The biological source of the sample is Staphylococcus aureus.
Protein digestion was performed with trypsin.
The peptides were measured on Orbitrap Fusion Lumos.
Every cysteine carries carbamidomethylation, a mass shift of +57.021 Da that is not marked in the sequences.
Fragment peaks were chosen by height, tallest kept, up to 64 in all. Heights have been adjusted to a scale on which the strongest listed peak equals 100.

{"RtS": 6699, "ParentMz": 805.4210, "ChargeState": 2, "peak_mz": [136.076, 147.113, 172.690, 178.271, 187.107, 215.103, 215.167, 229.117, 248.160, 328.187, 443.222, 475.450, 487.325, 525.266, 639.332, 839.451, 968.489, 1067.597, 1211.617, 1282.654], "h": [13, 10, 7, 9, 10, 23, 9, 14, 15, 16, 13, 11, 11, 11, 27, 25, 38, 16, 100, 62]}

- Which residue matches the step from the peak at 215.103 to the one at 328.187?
  The residue matching the gap of 113.084 is leucine or isoleucine (L/I), residue mass 113.084.

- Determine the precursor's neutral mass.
  1608.827 Da. Working: subtract the proton mass 1.00728 from the m/z, then multiply by 2.

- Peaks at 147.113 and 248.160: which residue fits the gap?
  The observed gap, 101.047, agrees with the residue mass of threonine (T), 101.048.

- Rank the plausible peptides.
  VDIAGSVESIYDITK
Est. probability: 99%
Other possibilities: n/a

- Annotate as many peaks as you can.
  imm. Y (136.076), y1 (147.113), a2 (187.107), b2 (215.103), internal-DI (229.117), y2 (248.160), b3 (328.187), b6-H2O (525.266), y5 (639.332), y7 (839.451), y8 (968.489), y11 (1211.617), y12 (1282.654)